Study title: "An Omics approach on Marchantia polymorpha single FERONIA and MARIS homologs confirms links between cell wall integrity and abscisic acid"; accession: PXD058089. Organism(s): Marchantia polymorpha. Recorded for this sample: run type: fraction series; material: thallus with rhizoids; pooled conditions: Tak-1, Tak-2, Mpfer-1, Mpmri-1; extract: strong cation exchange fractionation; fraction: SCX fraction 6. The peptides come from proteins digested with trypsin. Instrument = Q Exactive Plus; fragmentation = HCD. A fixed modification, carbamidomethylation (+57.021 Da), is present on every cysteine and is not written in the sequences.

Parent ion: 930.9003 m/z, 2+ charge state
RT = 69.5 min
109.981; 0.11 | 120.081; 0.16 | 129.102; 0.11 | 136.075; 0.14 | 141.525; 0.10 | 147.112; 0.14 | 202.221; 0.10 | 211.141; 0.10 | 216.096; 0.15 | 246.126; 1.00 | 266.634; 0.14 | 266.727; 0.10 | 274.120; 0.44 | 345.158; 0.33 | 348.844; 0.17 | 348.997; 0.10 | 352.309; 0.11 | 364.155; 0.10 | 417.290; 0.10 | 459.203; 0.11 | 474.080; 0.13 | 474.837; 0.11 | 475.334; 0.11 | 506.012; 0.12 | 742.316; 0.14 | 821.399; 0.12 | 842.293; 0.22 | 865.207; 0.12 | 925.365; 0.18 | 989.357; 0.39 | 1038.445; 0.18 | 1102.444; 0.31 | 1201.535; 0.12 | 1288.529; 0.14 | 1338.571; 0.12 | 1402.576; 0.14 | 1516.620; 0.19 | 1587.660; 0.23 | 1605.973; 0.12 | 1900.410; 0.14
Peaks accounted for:
* 147.112 = y_1+
* 364.155 = y_3+
* 842.293 = y_7+
* 989.357 = y_8+
* 1102.444 = y_9+
* 1201.535 = y_10+
* 1288.529 = y_11+
* 1402.576 = y_13+
* 1516.620 = y_14+
* 1587.660 = y_15+
* 274.120 = b_2+
* 345.158 = b_3+
* 459.203 = b_4+
* 129.102 = y_1-H2O+
* 925.365 = y_8-CH4SO+
* 1038.445 = y_9-CH4SO+
* 742.316 = b_8-NH3+
* 246.126 = a_2+
* 120.081 = imm. F
Suggested sequence: CIANGGSVLFTDM(+15.99)DGCK, 99%
PTMs: oxidation on M13
Molecular formula: C75H121N21O28S3
Monoisotopic mass: 1859.7852 Da
Precursor mass error: +0.5 ppm
Intensity explained: 65%
Backbone bonds with an ion: 10 of 16
Measured neutral mass: 1859.786 Da
Stretches of unproven order: C1-I2, T11-D14, G15-C16